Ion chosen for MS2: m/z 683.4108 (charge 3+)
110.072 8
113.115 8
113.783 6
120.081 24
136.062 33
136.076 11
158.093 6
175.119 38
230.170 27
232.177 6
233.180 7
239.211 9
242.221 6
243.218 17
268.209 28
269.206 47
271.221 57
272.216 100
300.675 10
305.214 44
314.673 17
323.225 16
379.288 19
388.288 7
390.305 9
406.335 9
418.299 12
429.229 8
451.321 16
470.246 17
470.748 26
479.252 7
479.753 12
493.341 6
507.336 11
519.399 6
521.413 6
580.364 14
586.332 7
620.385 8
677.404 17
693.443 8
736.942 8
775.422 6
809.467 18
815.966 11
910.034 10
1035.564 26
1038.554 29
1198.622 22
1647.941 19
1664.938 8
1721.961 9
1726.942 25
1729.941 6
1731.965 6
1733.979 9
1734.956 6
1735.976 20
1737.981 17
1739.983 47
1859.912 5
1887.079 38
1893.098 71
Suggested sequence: [TMTpro]-IK[TMTpro]YPENFFLLR, almost certain
Formula: C87[13C]14H156N18[15N]4O22 | Monoisotopic mass: 2047.2116 Da | Backbone bonds with an ion: 7 of 10 | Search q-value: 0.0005 | Observed mass: 2047.211 Da | Stretches of unproven order: P4-E5
Fragment annotation: 120.081 Imm-F, 136.076 Imm-Y, 158.093 y1-NH3, 175.119 y1, 305.214 intact tag, 390.305 a1, 418.299 b1, 507.336 b3 2+, 620.385 b5 2+, 677.404 b6 2+, 809.467 y6, 815.966 y10 2+, 1035.564 y8, 1198.622 y9, 1647.941 b8

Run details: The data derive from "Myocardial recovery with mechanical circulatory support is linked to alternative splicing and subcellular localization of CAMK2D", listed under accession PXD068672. Organism: Homo sapiens. Recorded for this sample: material: left ventricular myocardium. Cleaved with trypsin. Instrument of acquisition: Q Exactive HF-X. Multiply charged fragments may be listed at their singly charged m/z, since the data were charge-deconvoluted.